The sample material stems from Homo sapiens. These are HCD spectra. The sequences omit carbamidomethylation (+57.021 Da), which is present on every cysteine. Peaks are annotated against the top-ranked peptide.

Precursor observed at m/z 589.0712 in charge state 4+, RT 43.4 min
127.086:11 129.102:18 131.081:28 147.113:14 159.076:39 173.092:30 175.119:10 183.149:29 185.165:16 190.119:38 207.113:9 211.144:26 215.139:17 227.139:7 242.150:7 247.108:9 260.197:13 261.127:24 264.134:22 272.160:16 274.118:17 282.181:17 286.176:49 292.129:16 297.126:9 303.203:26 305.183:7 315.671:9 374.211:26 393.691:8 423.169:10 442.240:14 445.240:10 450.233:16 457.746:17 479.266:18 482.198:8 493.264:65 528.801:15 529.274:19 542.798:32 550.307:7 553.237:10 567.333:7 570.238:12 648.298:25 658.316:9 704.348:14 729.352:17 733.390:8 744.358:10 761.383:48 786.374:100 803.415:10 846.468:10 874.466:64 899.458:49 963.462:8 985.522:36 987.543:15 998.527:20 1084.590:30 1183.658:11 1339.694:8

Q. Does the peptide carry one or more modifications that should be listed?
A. Nope.

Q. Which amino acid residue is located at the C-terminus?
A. K (lysine).

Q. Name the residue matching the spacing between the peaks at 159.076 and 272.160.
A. A gap of 113.084 fits leucine or isoleucine (L/I), residue mass 113.084.

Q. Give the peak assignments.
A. 129.102 (y1-H2O+); 131.081 (a2+); 147.113 (y1+); 159.076 (b2+); 242.150 (int. LGA); 272.160 (b3+); 282.181 (int. ALP); 305.183 (y3+); 393.691 (y8++); 442.240 (y4+); 450.233 (y9++); 529.274 (y5+); 658.316 (y6+); 729.352 (y7+); 786.374 (y8+); 899.458 (y9+); 998.527 (y10+); 1339.694 (y15+)

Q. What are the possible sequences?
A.
1. SALPLAPNHLGGGAVVLGAESHASK [very strong]

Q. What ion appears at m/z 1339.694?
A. Peak at m/z 1339.694, assigned y15+: the last 15 residues (GGGAVVLGAESHASK), charge 1+.

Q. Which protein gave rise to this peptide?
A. Syntaxin-5 (STX5, Q13190), residues 217 to 241.